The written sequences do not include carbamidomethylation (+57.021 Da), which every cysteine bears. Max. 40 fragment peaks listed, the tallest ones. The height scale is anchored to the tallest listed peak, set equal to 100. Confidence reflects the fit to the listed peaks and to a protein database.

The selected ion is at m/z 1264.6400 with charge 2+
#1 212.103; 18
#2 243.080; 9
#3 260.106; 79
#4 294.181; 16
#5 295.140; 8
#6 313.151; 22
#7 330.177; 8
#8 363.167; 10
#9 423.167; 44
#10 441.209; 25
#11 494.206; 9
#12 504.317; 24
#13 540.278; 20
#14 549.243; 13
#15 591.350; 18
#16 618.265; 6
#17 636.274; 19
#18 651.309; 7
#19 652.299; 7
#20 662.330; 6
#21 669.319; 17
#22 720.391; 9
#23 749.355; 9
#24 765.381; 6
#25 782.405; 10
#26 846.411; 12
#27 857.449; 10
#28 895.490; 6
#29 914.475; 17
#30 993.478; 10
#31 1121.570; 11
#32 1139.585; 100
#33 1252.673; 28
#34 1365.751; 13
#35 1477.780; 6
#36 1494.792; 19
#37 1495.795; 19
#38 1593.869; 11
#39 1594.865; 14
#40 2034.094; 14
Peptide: MQYAPNTQVEILPQGHESPIFK via the M+1 peak
Reliability: 0.90
Next best: none close
Bond coverage: 14 of 21
Source protein: Macrophage-capping protein (CAPG, P40121)
Position in protein: 320-341
Taxon: Homo sapiens
Precursor neutral mass: 2527.265 Da (M+1 peak)
Order not fixed by the main ion series: M1-Q2, P5-Q8, P13-Q14, P19-I20, F21-K22
Explained peaks:
int. PN	212.103
b2-NH3	243.080
b2	260.106
y2	294.181
int. PNT-H2O	295.140
int. PNT	313.151
int. QYA	363.167
b3	423.167
int. PNTQ	441.209
b4	494.206
y4	504.317
int. PNTQV	540.278
int. PQGHE	549.243
y5	591.350
int. PQGHES	636.274
int. PNTQVE	669.319
y6	720.391
y7	857.449
y8	914.475
y10-H2O	1121.570
y10	1139.585
y11	1252.673
y12	1365.751
y13-NH3	1477.780
y13	1494.792
y13 isotope	1495.795
y14	1593.869
y14 isotope	1594.865

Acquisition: Sample source (organism): Homo sapiens. Sample details: material: lung tissue; clinical group: adjacent non-tumor lung; method: label-free LC-MS/MS, Q Exactive, basic reversed-phase fractionation; fraction: bRPLC fraction 01. The peptides result from digestion with trypsin. Frag. method: HCD.